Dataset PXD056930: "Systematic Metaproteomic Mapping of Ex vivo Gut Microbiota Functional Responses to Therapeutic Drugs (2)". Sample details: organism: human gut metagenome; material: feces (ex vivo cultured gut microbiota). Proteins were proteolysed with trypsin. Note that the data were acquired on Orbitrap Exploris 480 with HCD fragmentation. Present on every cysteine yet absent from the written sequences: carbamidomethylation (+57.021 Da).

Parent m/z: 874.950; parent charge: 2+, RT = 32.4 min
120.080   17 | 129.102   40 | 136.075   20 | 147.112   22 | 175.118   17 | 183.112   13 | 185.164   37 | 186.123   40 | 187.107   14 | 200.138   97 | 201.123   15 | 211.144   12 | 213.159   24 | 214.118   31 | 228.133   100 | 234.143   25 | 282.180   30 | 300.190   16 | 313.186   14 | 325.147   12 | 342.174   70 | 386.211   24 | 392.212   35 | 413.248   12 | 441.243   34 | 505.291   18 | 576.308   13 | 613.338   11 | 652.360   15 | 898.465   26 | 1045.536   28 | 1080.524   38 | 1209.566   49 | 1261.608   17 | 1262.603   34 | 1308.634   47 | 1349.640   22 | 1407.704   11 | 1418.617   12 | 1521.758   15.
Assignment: NINVVEGNEQFISASK
Probability correct: 99%
Competing matches: none found
Mods: none
Molecular formula: C75H121N21O27
Intensity explained: 67%
Backbone bonds with an ion: 10 of 15
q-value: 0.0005
Order not fixed by the main ion series: N1-I2, G7-Q10, S13-A14
Ion assignments:
120.080   17 imm F | 129.102   40 y1-H2O | 136.075   20 ? | 147.112   22 y1 | 175.118   17 ? | 183.112   13 internal-IS-H2O | 185.164   37 ? | 186.123   40 internal-NV-CO | 187.107   14 ? | 200.138   97 a2 | 201.123   15 internal-IS | 211.144   12 ? | 213.159   24 ? | 214.118   31 internal-NV | 228.133   100 b2 | 234.143   25 y2 | 282.180   30 ? | 300.190   16 ? | 313.186   14 internal-NVV | 325.147   12 b3-NH3 | 342.174   70 b3 | 386.211   24 ? | 392.212   35 y4 | 413.248   12 a4 | 441.243   34 b4 | 505.291   18 y5 | 576.308   13 ? | 613.338   11 ? | 652.360   15 y6 | 898.465   26 ? | 1045.536   28 ? | 1080.524   38 y10 | 1209.566   49 y11 | 1261.608   17 ? | 1262.603   34 ? | 1308.634   47 y12 | 1349.640   22 ? | 1407.704   11 y13 | 1418.617   12 ? | 1521.758   15 ?.